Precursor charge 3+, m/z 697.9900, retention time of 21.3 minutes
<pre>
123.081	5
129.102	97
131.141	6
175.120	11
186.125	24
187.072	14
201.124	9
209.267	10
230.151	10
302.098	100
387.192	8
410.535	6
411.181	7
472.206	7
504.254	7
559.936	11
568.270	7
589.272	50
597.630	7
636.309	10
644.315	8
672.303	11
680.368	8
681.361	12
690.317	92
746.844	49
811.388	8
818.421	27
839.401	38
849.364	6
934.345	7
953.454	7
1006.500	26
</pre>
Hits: {"ADDLGKGGNEESTKTGNAGS(+27.99)R": 0.70}
Observed mass: 2090.948 Da
Interpreted peaks:
y1: 175.12
y6: 589.27
y7: 690.32
y8: 818.42
y10: 1006.50
y11++: 568.27
y15++: 746.84
y17++: 839.40
y18+++: 597.63
y19++: 953.45
b2: 187.07
b3: 302.10
b5: 472.21
y7-H2O: 672.30
int(GK): 186.13
int(TK): 230.15

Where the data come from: The specimen is from Homo sapiens. Sample conditions: run type: fraction series; material: kidney cortex biopsy, pooled; fraction: gel slice 22. Proteolysis: trypsin. The experiment used Q Exactive HF as its mass spectrometer.